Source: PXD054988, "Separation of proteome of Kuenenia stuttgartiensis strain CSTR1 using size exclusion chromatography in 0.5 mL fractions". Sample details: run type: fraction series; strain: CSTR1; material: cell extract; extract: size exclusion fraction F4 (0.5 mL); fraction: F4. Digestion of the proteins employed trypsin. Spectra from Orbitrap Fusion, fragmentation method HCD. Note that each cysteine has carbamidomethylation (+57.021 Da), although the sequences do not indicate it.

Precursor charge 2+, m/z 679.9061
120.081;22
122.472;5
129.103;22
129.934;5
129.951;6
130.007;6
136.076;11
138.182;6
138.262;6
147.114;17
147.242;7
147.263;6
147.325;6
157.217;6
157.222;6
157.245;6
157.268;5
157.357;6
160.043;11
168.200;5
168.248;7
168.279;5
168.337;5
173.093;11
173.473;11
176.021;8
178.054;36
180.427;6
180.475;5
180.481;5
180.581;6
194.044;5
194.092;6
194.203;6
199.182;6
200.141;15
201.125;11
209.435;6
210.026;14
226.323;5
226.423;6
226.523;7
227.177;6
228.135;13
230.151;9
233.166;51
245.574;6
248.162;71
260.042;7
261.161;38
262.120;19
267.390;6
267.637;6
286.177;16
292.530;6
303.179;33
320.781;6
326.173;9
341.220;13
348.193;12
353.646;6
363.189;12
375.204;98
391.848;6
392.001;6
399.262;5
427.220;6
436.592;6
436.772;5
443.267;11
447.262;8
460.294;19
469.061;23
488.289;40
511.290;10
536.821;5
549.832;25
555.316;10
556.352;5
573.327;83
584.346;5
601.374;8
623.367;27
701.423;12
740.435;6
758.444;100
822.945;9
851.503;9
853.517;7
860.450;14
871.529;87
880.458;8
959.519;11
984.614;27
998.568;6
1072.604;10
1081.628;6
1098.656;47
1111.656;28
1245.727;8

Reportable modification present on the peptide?
No reportable modification.

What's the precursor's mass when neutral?
1357.798 Da [(m/z − 1.00728) × 2].

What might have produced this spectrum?
IFNLLGKPIDTK
Match probability: 99%

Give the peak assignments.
{"Imm-F": 120.081, "y1-18": 129.103, "y1": 147.114, "int LL-28": 199.182, "int NL-28": 200.141, "int LL": 227.177, "int NL": 228.135, "y2-18": 230.151, "a2": 233.166, "y2": 248.162, "b2": 261.161, "int FN": 262.120, "int PID": 326.173, "int NLL": 341.220, "y3": 363.189, "b3": 375.204, "int PIDT": 427.220, "a4": 460.294, "b4": 488.289, "y10^2": 549.832, "y5-18": 555.316, "y5": 573.327, "b5-17": 584.346, "b5": 601.374, "y11^2": 623.367, "y6": 701.423, "y7-18": 740.435, "y7": 758.444, "y8-18": 853.517, "y8": 871.529, "y9": 984.614, "y10-17": 1081.628, "y10": 1098.656, "b10": 1111.656, "y11": 1245.727}

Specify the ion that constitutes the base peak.
m/z 758.444 is assigned as y7, that is, the last 7 residues (GKPIDTK), charge 1+.

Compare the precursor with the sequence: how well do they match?
The calculated m/z comes out at 679.9057, for an error of +0.5 ppm.